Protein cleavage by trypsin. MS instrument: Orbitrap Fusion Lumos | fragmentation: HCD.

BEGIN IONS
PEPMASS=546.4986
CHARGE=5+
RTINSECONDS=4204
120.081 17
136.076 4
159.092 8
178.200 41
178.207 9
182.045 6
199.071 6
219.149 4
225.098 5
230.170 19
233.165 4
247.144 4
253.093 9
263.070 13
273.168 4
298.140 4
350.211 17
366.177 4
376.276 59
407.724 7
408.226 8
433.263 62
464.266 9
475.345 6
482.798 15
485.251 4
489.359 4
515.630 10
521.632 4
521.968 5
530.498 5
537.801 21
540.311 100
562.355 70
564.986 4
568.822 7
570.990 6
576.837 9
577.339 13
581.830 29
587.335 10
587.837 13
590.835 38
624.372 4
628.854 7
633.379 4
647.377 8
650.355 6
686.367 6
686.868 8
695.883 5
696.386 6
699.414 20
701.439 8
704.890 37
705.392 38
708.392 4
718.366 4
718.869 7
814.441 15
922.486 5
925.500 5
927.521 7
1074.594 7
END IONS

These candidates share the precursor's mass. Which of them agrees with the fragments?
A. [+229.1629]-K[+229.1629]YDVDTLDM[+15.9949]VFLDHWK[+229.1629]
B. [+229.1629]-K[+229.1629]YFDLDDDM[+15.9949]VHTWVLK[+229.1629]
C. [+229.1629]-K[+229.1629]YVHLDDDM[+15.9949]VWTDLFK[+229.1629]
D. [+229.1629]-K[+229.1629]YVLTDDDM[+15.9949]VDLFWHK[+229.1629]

(A)
b and y ions matched: 18 for A, 2 for B, 1 for C and 9 for D.

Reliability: very strong
Peak identities:
immonium F	120.081
immonium Y	136.076
immonium W	159.092
int. VF-CO	219.149
int. DH-CO	225.098
tag ion	230.170
int. VF	247.144
int. DH	253.093
int. DM[+15.9949]	263.070
y2-NH3++	273.168
y3++	350.211
int. LDH	366.177
y1+	376.276
y4++	407.724
b3++	433.263
y5++	464.266
b4++	482.798
y6++	537.801
b5++	540.311
y2+	562.355
b6-H2O++	581.830
y7++	587.335
y7++ isotope	587.837
b6++	590.835
b7++	647.377
y9-CH4SO++	686.367
y9-CH4SO++ isotope	686.868
b8-H2O++	695.883
b8-H2O++ isotope	696.386
y3+	699.414
b8++	704.890
b8++ isotope	705.392
y9++	718.366
y9++ isotope	718.869
y4+	814.441
y5+	927.521
y6+	1074.594